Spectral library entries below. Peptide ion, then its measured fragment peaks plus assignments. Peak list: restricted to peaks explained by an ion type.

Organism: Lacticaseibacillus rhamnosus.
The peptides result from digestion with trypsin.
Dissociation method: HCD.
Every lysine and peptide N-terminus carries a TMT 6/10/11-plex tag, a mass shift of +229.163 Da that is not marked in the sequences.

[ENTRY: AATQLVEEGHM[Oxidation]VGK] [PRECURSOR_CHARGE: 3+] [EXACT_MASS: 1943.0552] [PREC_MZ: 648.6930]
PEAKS
110.071 = 67 imm H
230.170 = 53 whole tag
273.212 = 8 a1
301.205 = 13 b1
376.275 = 31 y1
376.734 = 16 y5-CH4SO++
408.730 = 15 y5++
433.297 = 49 y2
473.290 = 7 b3
532.365 = 62 y3
601.351 = 35 b4
615.403 = 59 y4-CH4SO
627.360 = 100 prec-CH4SO+++
633.337 = 34 b10++
642.687 = 8 prec-H2O+++
679.401 = 25 y4
706.849 = 10 b11++
707.352 = 11 b11++ iso1
714.435 = 45 b5
813.505 = 26 b6
942.547 = 18 b7
1071.597 = 16 b8
1128.612 = 42 b9
Estimated probability: 99%

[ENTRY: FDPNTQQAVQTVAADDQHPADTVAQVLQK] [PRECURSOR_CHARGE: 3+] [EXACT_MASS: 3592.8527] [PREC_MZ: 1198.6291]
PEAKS
110.071 = 26 imm H
230.170 = 25 whole tag
376.275 = 15 y1
377.238 = 14 b1
492.266 = 100 b2
504.333 = 17 y2
617.418 = 32 y3
699.911 = 8 y11++
703.363 = 11 b4
716.486 = 15 y4
759.434 = 14 y12-H2O++
768.440 = 11 y12++
768.941 = 17 y12++ iso1
823.462 = 8 y13-H2O++
832.471 = 10 y13++
844.545 = 14 y5
915.577 = 22 y6
1014.648 = 9 y7
1060.528 = 13 b7
1098.528 = 15 b18++
1115.697 = 25 y8
1131.560 = 20 b8
1192.949 = 19 prec-NH3+++
1230.619 = 28 b9
1358.687 = 15 b10
1398.814 = 99 y11
1551.800 = 11 y27++
1558.792 = 8 b12
1815.897 = 7 b15
Estimated probability: 99%

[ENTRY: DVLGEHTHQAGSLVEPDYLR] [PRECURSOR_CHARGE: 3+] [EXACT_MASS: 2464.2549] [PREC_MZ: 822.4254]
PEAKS
110.071 = 100 imm H
175.119 = 50 y1
230.171 = 51 whole tag
345.198 = 24 b1
444.266 = 18 b2
451.266 = 53 y3
482.261 = 18 b7-H2O++
491.269 = 18 b7++
537.782 = 23 y9-NH3++
557.351 = 16 b3
559.792 = 25 b8++
601.806 = 17 y11-NH3++
614.818 = 16 b9-H2O++
623.823 = 49 b9++
663.347 = 42 y5
722.864 = 23 b12-NH3++
743.414 = 63 b5
816.759 = 37 prec-NH3+++
880.472 = 37 b6
891.464 = 16 y7
963.508 = 20 b7-H2O
981.511 = 18 b7
1148.596 = 43 y10
1149.598 = 45 y10 iso1
1219.629 = 54 y11
1317.661 = 19 b10
1330.672 = 19 y12-NH3
1347.698 = 28 y12
Estimated probability: 99%

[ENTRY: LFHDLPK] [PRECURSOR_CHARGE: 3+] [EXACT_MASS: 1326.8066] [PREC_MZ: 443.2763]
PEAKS
110.071 = 48 imm H
230.170 = 15 whole tag
237.168 = 13 y2++
253.094 = 4 internal HD
314.194 = 36 b3++
343.254 = 12 b1
362.704 = 3 b4-H2O++
371.708 = 100 b4++
376.275 = 29 y1
428.251 = 4 b5++
462.328 = 5 a2
473.329 = 94 y2
490.323 = 49 b2
586.413 = 10 y3
627.384 = 3 b3
701.442 = 6 y4
742.410 = 17 b4
Estimated probability: 99%